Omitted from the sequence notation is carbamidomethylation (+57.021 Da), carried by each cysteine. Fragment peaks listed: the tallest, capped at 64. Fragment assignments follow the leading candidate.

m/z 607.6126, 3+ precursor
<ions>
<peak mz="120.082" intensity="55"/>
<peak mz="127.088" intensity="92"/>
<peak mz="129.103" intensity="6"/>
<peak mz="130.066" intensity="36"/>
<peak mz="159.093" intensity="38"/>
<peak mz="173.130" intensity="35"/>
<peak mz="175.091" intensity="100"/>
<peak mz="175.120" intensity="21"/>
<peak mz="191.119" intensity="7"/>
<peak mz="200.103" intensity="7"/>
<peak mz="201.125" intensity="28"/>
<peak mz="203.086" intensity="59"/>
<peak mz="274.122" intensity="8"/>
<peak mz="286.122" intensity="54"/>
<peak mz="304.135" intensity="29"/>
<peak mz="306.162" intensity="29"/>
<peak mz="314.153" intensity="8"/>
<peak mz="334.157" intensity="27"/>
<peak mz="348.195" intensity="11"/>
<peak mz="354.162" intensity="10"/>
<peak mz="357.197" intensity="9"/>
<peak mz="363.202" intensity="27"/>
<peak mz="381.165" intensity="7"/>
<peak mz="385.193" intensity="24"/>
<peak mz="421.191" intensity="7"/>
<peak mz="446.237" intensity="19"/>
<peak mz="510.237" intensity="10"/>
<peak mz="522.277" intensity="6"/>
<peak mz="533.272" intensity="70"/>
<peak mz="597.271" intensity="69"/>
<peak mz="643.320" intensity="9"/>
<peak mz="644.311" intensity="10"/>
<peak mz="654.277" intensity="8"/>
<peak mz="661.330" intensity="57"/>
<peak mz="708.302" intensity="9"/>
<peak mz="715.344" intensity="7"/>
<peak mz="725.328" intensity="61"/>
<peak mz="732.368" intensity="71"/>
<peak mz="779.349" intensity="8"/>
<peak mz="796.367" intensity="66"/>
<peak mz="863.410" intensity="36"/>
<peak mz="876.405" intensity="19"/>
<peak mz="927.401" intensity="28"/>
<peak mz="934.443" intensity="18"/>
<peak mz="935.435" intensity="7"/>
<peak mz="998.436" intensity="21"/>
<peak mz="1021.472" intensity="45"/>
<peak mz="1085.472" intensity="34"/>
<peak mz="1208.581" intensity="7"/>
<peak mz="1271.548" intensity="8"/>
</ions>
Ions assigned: 175.120 y1 +R | 363.202 y3 +TS | 510.237 y4 +M[Oxidation] | 597.271 y5 +S | 725.328 y6 +Q | 796.367 y7 +A | 927.401 y8 +M | 998.436 y9 +A | 1085.472 y10 +S | 1271.548 y11 +W | 203.086 b2 +AM | 304.135 b3 +T | 446.237 y4-CH4SO | 533.272 y5-CH4SO | 661.330 y6-CH4SO | 708.302 y6-NH3 | 354.162 y6-H2O++ | 732.368 y7-CH4SO | 779.349 y7-NH3 | 863.410 y8-CH4SO | 934.443 y9-CH4SO | 1021.472 y10-CH4SO | 286.122 b3-H2O | 385.193 b4-H2O | 876.405 b8-H2O | 175.091 a2 | 173.130 internal TV-CO | 200.103 internal AQ | 201.125 internal TV | 274.122 internal WS | 306.162 internal FW-CO | 334.157 internal FW | 348.195 internal TVF | 421.191 internal FWS | 120.082 imm F | 159.093 imm W
Sequences that fit: {"AMTVFWSAMAQSM[Oxidation]TSR": 0.99}
Mods: oxidation on M13 | Calculated mass: 1819.8055 Da | Intensity explained: 85% | Bond coverage: 12 of 15 | Precursor neutral mass: 1819.816 Da | Residues the ladder does not order: A1-M2, V4-F5, T14-S15

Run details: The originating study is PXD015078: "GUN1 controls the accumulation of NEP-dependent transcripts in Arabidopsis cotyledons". Material from Arabidopsis thaliana was analysed. Recorded for this sample: strain: Col-0; genotype: wild type; material: seedlings (cotyledons); treatment: lincomycin; time: 6 days after sowing; extract: soluble protein fraction. Digest: trypsin. Mass spectrometer used: Q Exactive.